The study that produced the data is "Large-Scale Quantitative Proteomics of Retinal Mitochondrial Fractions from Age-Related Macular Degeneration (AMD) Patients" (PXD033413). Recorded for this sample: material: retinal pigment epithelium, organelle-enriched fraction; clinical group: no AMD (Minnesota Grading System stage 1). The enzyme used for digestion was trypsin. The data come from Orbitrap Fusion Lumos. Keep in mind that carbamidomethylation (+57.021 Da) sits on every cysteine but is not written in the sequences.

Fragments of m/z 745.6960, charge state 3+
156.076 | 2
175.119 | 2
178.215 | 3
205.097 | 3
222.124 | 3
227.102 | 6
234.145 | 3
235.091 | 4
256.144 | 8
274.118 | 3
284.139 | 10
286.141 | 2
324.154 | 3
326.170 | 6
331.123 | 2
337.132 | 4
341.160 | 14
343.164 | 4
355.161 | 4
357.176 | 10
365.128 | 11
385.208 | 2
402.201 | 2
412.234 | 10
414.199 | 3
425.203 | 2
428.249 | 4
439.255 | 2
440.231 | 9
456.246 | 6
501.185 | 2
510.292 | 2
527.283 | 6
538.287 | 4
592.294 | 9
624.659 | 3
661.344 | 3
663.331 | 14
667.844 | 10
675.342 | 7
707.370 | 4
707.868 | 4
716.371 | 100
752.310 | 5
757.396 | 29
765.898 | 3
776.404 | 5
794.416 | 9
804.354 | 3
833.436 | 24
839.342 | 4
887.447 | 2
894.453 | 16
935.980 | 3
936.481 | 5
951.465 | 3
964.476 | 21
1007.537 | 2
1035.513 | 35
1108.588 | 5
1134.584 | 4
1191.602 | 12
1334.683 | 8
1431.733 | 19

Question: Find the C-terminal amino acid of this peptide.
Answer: Arginine (R)

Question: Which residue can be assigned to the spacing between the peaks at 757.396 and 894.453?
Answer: The gap equals 137.057 and corresponds to histidine (H), which has a residue mass of 137.059.

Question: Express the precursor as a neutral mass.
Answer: With 1.00728 as the proton mass, (m/z − 1.00728) × 3 = 2234.066 Da.

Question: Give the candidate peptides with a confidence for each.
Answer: FGCPWGVPPETIHPGNVQSR
Conf.: 0.99

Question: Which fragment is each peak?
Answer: y13^2 716.371; y7 757.396; y13 1431.733; y8 894.453; internal PWG 341.160; b3 365.128; y12^2 667.844; internal PW 284.139; y15^2 794.416; internal PWGV 440.231; y12 1334.683; internal PW-CO 256.144; internal PPETIH 675.342; internal PE 227.102; y17^2 isotope 936.481; y10 1108.588; y13-H2O^2 isotope 707.868; a3 337.132; internal PPETI 538.287; y13-H2O^2 707.370; b2 205.097; y14^2 765.898; internal PPE 324.154; y17^2 935.980; b7 804.354; y9 1007.537; internal PPET 425.203; y1 175.119; y16^2 887.447